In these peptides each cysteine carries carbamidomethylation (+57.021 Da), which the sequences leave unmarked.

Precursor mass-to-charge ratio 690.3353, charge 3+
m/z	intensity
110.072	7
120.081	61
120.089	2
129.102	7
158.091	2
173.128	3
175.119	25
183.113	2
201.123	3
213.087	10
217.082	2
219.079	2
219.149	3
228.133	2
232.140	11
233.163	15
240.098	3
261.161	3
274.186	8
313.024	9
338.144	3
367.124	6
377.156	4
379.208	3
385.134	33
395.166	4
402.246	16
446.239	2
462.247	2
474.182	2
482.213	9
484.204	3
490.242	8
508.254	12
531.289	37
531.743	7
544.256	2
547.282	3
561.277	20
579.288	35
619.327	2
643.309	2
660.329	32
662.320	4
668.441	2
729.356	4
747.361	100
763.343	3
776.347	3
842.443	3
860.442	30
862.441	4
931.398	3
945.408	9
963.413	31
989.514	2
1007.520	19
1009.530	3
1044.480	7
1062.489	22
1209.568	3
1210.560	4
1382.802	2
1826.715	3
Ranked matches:
#1 EAHGLAPDGDVFLSEEQVR - 99%
Mods: none; Calculated monoisotopic mass: 2067.9861 Da; Matched intensity: 88%; Protein: NAD-dependent protein lipoamidase sirtuin-4, mitochondrial (SIRT4, Q9Y6E7); Species: Homo sapiens
Ions assigned:
747.36  y6
120.08  imm(F)
531.29  y4
579.29  b6
385.13  PDGD internal
660.33  y5
963.41  b10
860.44  y7
175.12  y1
1062.49  b11
561.28  b6-18
1007.52  y8
402.25  y3
233.16  FL-28 internal
508.25  b5
213.09  PD internal
945.41  b10-18
482.21  b10^2
274.19  y2
490.24  b5-18
1044.48  b11-18
110.07  imm(H)
531.74  b11^2
729.36  y6-18
377.16  b4-18
395.17  b4
201.12  LS internal
484.20  PDGDV internal
842.44  y7-18
1209.57  b12
261.16  FL internal
379.21  AHGL internal
338.14  b3
173.13  LS-28 internal
989.51  y8-18
183.11  LS-18 internal
643.31  y5-17
474.18  SEEQ internal
158.09  y1-17
228.13  QV internal
217.08  SE internal

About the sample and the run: Sampled organism(s): Homo sapiens. MS2 fragmentation method: HCD.